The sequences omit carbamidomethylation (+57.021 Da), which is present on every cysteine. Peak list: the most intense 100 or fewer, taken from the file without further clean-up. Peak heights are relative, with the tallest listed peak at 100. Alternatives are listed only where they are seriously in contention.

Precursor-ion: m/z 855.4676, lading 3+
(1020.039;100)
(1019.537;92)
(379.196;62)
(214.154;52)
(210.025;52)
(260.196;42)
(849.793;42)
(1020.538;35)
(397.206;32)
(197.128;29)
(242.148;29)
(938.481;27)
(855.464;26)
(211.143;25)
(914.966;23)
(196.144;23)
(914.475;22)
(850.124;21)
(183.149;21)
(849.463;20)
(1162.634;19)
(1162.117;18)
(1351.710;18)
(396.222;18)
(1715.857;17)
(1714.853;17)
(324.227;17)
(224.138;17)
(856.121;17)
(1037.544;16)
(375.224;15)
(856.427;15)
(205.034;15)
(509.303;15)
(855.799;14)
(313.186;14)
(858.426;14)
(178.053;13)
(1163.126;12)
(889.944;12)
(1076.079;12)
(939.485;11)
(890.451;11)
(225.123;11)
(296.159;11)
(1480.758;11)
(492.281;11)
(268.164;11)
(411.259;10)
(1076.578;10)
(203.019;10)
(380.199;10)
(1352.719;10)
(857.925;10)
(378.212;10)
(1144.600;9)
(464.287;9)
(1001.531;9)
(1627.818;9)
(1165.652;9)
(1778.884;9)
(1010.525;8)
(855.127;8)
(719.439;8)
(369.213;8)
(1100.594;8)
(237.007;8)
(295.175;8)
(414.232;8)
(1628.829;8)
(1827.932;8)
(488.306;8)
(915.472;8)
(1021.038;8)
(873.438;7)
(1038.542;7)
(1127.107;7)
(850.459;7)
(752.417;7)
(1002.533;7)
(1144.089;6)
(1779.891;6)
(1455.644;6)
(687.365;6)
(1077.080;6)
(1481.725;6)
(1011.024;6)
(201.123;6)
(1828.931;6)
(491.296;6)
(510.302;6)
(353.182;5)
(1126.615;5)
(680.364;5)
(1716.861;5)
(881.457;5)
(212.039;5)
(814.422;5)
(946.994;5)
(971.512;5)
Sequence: QLATLPILSFEGEKVGETYLDLK
Confidence: 99%
Theoretical neutral mass: 2563.3785 Da | Error: +1.0 ppm | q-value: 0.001 | Cleavage: one end was not made by the enzyme
What each peak is: 1020.039 is y18²⁺ isotope, 1019.537 is y18²⁺, 214.154 is a2, 260.196 is y2, 849.793 is p-NH3³⁺, 1020.538 is y18²⁺ 2nd isotope, 397.206 is b4-NH3, 242.148 is b2, 938.481 is y8, 855.464 is p³⁺, 211.143 is internal LP, 914.475 is y16²⁺, 850.124 is p-NH3³⁺ isotope, 183.149 is internal LP-CO, 849.463 is p-H2O³⁺, 1162.117 is y21²⁺, 1351.710 is y12, 396.222 is b4-H2O, 1715.857 is y15 isotope, 1714.853 is y15, 324.227 is internal LPI, 224.138 is b2-H2O, 1037.544 is y9, 375.224 is y3, 509.303 is b5-H2O, 855.799 is p³⁺ isotope, 313.186 is b3, 858.426 is y15²⁺ isotope, 1076.079 is y19²⁺, 939.485 is y8 isotope, 225.123 is b2-NH3, 296.159 is b3-NH3, 1480.758 is y13, 411.259 is internal PILS, 1076.578 is y19²⁺ isotope, 1352.719 is y12 isotope, 857.925 is y15²⁺, 1144.600 is b21-H2O²⁺ isotope, 1627.818 is y14, 1165.652 is y10, 1010.525 is y18-H2O²⁺, 719.439 is b7-H2O, 295.175 is b3-H2O, 414.232 is b4, 1628.829 is y14 isotope, 1827.932 is y16, 488.306 is y4, 1021.038 is y18²⁺ 3rd isotope, 1038.542 is y9 isotope, 1127.107 is y20²⁺ isotope, 850.459 is p-NH3³⁺ 2nd isotope, 752.417 is y6, 1144.089 is b21-H2O²⁺, 687.365 is internal PILSFE, 1077.080 is y19²⁺ 2nd isotope, 1011.024 is y18-H2O²⁺ isotope, 201.123 is internal LS, 1828.931 is y16 isotope, 510.302 is b5-H2O isotope, 1126.615 is y20²⁺, 1716.861 is y15 2nd isotope, 881.457 is y7, 814.422 is y14²⁺

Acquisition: Organism: Arabidopsis thaliana. Digested with trypsin. MS/MS acquired on Q Exactive.